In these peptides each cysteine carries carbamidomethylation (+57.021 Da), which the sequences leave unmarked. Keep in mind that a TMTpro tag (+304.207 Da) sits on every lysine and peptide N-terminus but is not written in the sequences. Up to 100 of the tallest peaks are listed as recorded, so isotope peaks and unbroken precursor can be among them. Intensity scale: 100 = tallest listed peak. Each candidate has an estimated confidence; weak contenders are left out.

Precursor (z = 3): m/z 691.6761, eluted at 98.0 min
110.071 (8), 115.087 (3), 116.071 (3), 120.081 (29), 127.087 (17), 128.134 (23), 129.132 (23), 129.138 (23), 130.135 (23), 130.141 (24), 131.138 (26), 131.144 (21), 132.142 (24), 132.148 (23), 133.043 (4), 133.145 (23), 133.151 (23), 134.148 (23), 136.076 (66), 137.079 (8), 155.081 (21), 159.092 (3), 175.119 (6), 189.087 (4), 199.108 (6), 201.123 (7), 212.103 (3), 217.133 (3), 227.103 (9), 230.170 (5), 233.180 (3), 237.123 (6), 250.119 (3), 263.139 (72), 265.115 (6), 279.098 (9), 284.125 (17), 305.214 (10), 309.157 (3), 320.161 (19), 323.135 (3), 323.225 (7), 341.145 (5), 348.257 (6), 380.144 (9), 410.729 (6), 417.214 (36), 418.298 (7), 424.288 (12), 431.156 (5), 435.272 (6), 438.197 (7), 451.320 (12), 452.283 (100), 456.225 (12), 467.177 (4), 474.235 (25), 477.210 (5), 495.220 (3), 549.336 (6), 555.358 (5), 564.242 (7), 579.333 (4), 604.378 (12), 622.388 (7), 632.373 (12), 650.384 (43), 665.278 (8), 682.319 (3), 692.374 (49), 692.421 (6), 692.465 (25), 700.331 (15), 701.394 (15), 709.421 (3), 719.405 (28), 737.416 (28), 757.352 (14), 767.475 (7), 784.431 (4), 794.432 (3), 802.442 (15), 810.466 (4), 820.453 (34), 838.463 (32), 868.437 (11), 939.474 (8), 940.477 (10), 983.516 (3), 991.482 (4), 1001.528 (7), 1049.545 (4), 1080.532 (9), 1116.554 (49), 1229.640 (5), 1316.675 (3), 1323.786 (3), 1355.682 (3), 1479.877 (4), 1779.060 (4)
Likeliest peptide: FPTSTYDLSGPEGPGPF
Reliability: 99%
Calculated monoisotopic mass: 2072.0063 Da; Precursor error: +0.1 ppm; Intensity explained: 76%; Bond coverage: 14 of 16; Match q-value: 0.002; Observed mass: 2072.006 Da; Specificity: one end was not made by the enzyme; Residues whose order the peaks leave open: P11-E12, P16-F17
Peak identities:
452.28  b1
263.14  y2
136.08  Y immonium
1116.55  b7
650.38  b3
417.21  y4
820.45  b5-H2O
838.46  b5
120.08  F immonium
719.41  b4-H2O
737.42  b4
131.14  reporter ion
474.24  y5
130.14  reporter ion
132.14  reporter ion
129.14  reporter ion
132.15  reporter ion
134.15  reporter ion
128.13  reporter ion
133.15  reporter ion
130.14  reporter ion
129.13  reporter ion
133.15  reporter ion
155.08  int. GP
131.14  reporter ion
320.16  y3
127.09  int. GP-CO
284.13  int. GPE
700.33  y7
757.35  y8
424.29  a1
632.37  b3-H2O
305.21  cleaved tag
380.14  int. TYD
279.10  int. YD
227.10  int. PE
137.08  Y immonium+i
665.28  int. PTSTYD
622.39  a3
438.20  int. PEGPG
1001.53  b6
201.12  int. LS
549.34  b2
199.11  int. PT
1229.64  b8
341.15  int. GPEG
810.47  a5
467.18  int. STYD
189.09  int. TS
983.52  b6-H2O
1316.68  b9
682.32  y7-H2O
1355.68  b10-H2O
212.10  int. GPG
709.42  a4
309.16  int. GPGP

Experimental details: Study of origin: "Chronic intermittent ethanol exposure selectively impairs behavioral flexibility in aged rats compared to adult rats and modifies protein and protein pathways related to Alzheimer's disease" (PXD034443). Organism of origin: Rattus norvegicus. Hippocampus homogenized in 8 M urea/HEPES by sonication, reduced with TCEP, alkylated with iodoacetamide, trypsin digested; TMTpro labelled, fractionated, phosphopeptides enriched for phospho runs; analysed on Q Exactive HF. Sample details: material: hippocampus; time: aged (70 weeks old at start); tmt mix: ethanol gavage and water gavage rats; fraction: 24. Proteins were cut into peptides with trypsin. Instrument: Q Exactive HF.